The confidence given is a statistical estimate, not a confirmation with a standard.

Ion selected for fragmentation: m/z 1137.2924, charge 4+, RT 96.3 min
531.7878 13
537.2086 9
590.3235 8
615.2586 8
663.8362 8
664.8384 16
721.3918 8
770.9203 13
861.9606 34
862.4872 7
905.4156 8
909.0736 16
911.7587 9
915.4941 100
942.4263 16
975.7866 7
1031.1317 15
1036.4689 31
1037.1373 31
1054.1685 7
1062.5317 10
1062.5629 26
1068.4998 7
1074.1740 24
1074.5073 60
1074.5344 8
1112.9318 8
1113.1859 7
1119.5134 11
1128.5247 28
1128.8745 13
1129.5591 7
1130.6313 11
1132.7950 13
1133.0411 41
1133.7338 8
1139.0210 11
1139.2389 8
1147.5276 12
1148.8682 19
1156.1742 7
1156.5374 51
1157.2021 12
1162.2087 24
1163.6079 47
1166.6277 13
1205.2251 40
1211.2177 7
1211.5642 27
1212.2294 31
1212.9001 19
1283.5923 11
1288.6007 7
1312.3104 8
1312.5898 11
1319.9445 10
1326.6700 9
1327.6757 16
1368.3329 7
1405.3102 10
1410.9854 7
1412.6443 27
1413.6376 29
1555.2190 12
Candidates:
- AEDEGIIC(cam)VESIVSGHEPHIDYNC(cam)VPSVIYTFPEVSWIGK	weak, 60%
- something unlisted	weak, 40%
Measured neutral mass: 4545.140 Da
Peak annotations:
531.7878  y_9++
590.3235  y_5
615.2586  b_6
663.8362  y_11++
861.9606  y_15++
909.0736  b_24+++
915.4941  y_8
1036.4689  b_28+++
1062.5629  y_9
1074.1740  b_29+++
1074.5073  b_29+++ isotope
1128.5247  b_30+++
1132.7950  precursor-H2O++++
1133.0411  precursor-NH3++++
1162.2087  b_31+++
1163.6079  y_10
1211.2177  b_32+++
1326.6700  y_11
1412.6443  b_25++

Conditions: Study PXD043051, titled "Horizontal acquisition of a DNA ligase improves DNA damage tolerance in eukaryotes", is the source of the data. The biological source of the sample is Adineta vaga. Sample conditions: material: whole animal soluble protein extract. Peptides were generated by digestion with trypsin. Acquired on timsTOF Pro.